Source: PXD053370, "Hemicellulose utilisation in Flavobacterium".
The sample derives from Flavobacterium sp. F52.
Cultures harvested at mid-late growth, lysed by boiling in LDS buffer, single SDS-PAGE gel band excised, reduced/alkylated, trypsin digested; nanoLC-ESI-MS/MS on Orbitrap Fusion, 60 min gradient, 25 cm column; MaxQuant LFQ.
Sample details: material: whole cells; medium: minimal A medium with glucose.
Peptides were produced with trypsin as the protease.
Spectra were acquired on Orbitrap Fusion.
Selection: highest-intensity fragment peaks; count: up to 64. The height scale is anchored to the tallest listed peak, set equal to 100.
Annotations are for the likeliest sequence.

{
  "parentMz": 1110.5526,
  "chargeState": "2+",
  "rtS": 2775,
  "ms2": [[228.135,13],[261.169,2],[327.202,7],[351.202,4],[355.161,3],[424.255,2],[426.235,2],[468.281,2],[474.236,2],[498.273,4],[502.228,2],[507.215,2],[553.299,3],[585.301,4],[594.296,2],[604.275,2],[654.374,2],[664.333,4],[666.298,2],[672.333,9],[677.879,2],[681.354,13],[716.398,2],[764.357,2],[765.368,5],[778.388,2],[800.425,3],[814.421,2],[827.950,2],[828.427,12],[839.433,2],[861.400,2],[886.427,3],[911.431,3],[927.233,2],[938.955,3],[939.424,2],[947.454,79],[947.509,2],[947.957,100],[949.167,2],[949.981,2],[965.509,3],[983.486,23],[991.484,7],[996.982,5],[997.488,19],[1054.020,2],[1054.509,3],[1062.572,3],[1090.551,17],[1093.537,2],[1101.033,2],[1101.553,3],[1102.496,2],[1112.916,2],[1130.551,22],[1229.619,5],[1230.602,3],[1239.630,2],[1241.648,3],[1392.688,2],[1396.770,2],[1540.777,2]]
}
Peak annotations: {"351.202": "y3", "498.273": "y4", "585.301": "y5", "672.333": "y6", "886.427": "y8", "983.486": "y9", "1130.551": "y10", "1229.619": "y11", "1392.688": "y12", "947.454": "y17++", "996.982": "y18++", "1054.020": "y19++", "228.135": "b2", "327.202": "b3", "424.255": "b4", "553.299": "b5", "681.354": "b7", "828.427": "b8", "991.484": "b9", "1090.551": "b10", "938.955": "y17-NH3++", "664.333": "b7-NH3", "800.425": "a8", "1101.553": "parent-H2O++", "355.161": "int PEGA", "502.228": "int PEGAF", "947.957": "y17++ isotope"}
ID: INVPEGAFYVFPDVSSFFGK (99%)
Modified residues: none | Calculated monoisotopic mass: 2219.0939 Da | Mass error: -1.5 ppm | Explained intensity: 79% | Bond coverage: 15 of 19 | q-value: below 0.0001 | Order not shown by the fragments: G6-A7, D13-V14, F18-K20